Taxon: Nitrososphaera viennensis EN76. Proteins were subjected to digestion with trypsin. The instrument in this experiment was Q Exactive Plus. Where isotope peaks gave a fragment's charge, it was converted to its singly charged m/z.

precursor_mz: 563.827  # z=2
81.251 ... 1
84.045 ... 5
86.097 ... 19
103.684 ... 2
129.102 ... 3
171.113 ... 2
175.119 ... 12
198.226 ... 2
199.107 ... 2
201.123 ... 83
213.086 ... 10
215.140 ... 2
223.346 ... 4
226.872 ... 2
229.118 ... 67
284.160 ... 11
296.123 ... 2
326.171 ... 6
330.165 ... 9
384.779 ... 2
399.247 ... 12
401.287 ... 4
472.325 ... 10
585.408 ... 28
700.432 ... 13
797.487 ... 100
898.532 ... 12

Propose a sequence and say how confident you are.
DLTPDLAIIR
Match confidence: 99%

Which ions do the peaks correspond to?
- 175.119: y1
- 401.287: y3
- 472.325: y4
- 585.408: y5
- 700.432: y6
- 797.487: y7
- 399.247: y7^2
- 898.532: y8
- 229.118: b2
- 330.165: b3
- 201.123: a2
- 171.113: internal TP-CO
- 199.107: internal TP
- 213.086: internal PD
- 215.140: internal LT
- 326.171: internal PDL
- 86.097: imm(L/I)

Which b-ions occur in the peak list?
b2 and b3.